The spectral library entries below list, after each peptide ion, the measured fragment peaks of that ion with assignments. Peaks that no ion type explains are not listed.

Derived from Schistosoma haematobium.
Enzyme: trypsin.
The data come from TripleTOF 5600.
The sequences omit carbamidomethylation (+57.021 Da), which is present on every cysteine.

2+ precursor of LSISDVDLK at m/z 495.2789
129.102 9 y1-H2O
147.113 9 y1
173.128 44 a2
201.123 32 b2
260.197 27 y2
296.196 10 b3-H2O
298.142 4 internal ISD-H2O
316.152 4 internal ISD
330.129 6 internal DVD
375.224 14 y3
395.221 6 y7 2+
417.162 17 internal SDVD
474.298 14 y4
589.320 18 y5
676.355 97 y6
789.438 100 y7
858.465 7 y8-H2O
876.466 80 y8
989.555 57 prec
P(correct): 99%

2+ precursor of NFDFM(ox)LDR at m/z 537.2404
120.080 31 immonium F
175.117 15 y1
234.123 62 a2
245.092 8 b2-NH3
262.116 18 b2
290.145 10 y2
377.146 11 b3
403.232 13 y3
550.268 15 y4
633.340 27 y5-CH4SO
697.338 41 y5
748.367 67 y6-CH4SO
795.332 5 y6-NH3
812.366 100 y6
895.432 4 y7-CH4SO
959.442 7 y7
1073.481 24 prec
P(correct): 99%